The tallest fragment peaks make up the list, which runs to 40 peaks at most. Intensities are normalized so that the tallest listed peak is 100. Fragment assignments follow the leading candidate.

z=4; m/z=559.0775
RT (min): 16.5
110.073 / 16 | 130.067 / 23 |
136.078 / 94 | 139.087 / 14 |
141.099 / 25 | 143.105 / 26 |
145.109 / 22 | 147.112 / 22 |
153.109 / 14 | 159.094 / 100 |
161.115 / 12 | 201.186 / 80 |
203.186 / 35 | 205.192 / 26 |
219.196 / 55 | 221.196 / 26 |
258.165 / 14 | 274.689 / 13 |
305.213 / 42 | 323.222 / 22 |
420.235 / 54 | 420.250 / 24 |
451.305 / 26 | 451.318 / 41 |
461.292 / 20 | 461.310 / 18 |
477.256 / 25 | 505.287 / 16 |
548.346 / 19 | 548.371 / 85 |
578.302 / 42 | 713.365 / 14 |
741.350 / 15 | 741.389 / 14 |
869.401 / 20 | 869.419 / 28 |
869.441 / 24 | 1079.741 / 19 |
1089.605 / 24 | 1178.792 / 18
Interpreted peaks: 451.318 y1; 548.371 y2; 274.689 y2++; 1079.741 y4; 1178.792 y5; 420.235 b1; 477.256 b2; 578.302 b3; 869.441 b5; 136.078 imm Y; 159.094 imm W; 305.213 tag ion
Best hit: [+304.2054]-N[+0.9840]GTYQWVVK[+304.2054]PK[+304.2054] (prob. 99%)
Formula: C83[13C]21H165N24[15N]3O26
Calculated monoisotopic mass: 2232.3035 Da
Mass error: -10.1 ppm
Intensity explained: 46%
Backbone bonds with an ion: 8 of 10
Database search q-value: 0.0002
Organism: Arachis hypogaea
Measured neutral mass: 2232.281 Da
Order not shown by the fragments: Y4-Q5, V8-K9

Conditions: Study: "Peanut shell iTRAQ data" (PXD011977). This sample is of Arachis hypogaea origin. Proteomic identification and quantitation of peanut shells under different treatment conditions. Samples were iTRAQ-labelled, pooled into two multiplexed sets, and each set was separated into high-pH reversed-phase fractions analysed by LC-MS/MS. Protein digestion was performed with trypsin. Spectra from TripleTOF 5600.